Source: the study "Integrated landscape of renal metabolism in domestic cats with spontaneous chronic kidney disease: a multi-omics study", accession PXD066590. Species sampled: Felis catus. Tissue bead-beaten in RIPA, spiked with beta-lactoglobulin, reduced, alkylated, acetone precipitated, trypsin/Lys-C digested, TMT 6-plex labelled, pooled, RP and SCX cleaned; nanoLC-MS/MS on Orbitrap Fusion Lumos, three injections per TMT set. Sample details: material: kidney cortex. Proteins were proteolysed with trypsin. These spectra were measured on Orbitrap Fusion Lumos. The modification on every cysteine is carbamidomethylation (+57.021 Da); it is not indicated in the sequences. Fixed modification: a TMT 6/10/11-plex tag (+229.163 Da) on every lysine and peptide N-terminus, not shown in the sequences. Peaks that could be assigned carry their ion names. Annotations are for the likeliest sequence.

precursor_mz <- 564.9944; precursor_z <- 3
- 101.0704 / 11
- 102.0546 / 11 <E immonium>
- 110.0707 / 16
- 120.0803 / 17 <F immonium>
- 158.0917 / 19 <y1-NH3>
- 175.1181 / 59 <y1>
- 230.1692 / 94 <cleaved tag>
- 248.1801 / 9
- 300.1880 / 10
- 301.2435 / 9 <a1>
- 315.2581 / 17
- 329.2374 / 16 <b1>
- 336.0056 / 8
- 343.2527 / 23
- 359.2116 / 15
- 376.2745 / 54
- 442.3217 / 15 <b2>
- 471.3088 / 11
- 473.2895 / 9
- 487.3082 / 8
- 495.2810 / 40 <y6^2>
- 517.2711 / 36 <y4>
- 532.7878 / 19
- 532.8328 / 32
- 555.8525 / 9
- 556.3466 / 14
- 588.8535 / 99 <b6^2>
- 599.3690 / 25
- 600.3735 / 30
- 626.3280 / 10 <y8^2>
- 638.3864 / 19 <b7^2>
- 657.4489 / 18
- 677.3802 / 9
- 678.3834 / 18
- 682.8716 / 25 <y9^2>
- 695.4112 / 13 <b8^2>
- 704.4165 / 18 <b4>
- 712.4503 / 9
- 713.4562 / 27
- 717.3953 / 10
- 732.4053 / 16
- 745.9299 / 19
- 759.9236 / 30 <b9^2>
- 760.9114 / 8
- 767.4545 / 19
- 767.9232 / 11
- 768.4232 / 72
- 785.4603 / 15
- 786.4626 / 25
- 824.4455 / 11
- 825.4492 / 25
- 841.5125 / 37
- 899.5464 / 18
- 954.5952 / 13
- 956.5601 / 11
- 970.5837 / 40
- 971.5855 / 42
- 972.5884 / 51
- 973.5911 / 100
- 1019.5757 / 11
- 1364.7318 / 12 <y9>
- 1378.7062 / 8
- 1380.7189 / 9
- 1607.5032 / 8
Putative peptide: VLFDKDVNER - 0.99
PTMs: only the fixed ones; Elemental formula: C70[13C]8H127N17[15N]2O22; Precursor mass error: +0.1 ppm; Matched intensity: 36%; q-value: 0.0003; Source protein: Signal transducer and activator of transcription (STAT1, A0ABI7ZKF4); Organism: Felis catus; Measured neutral mass: 1691.961 Da; Stretches of unproven order: F3-D4, K5-D6